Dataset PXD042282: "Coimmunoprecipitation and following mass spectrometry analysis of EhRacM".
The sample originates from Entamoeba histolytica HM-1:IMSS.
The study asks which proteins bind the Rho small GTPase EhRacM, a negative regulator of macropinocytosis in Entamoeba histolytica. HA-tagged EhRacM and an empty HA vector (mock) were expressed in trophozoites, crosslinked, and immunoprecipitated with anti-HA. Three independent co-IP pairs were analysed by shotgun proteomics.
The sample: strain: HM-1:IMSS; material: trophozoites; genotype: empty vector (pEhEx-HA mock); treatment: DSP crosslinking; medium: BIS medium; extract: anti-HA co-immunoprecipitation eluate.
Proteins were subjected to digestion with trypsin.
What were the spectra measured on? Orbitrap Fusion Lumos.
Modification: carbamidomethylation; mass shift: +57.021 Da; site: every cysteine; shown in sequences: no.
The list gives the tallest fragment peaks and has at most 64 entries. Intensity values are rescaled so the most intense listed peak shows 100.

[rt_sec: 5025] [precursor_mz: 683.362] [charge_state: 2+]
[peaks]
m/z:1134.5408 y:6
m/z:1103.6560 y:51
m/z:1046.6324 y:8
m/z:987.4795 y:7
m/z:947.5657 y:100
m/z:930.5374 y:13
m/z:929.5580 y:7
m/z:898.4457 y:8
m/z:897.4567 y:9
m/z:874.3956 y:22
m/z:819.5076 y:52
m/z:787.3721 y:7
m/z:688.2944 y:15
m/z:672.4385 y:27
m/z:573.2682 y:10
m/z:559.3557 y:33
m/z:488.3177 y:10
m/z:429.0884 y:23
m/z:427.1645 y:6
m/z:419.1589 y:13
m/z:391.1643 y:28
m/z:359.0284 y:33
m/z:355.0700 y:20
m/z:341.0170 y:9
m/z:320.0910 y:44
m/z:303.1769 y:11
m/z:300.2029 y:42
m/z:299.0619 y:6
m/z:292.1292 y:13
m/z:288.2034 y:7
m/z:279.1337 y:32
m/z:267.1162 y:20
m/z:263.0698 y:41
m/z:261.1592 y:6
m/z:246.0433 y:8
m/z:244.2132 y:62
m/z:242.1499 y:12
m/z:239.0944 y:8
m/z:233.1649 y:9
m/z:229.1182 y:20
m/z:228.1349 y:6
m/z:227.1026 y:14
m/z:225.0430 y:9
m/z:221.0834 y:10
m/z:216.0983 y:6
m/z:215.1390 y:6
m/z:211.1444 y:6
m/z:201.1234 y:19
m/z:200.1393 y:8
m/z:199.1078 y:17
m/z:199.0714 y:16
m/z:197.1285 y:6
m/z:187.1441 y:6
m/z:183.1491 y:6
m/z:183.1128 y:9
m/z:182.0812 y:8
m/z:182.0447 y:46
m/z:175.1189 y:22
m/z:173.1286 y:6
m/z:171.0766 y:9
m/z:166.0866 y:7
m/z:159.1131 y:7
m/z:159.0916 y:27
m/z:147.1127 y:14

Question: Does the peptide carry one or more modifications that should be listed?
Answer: Yes, oxidation on M2.

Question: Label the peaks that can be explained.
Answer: 947.5657 y8; 819.5076 y7; 1103.6560 y10; 320.0910 b3; 263.0698 b2; 559.3557 y5; 391.1643 a4; 672.4385 y6; 175.1189 y1; 199.0714 b2-CH4SO; 930.5374 y8-NH3; 419.1589 b4; 488.3177 y4; 1046.6324 y9; 288.2034 y2; 929.5580 y8-H2O

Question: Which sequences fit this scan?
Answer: DM(ox)GVQFIASLIR
ID confidence: very high
Could also be: none in contention

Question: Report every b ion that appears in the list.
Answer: b2, b3 and b4.

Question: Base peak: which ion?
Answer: Assignment for m/z 947.5657: y8, i.e. the last 8 residues (QFIASLIR), charge 1+.

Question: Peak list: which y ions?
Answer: y1, y2, y4, y5, y6, y7, y8, y9 and y10.

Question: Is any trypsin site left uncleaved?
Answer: No, none.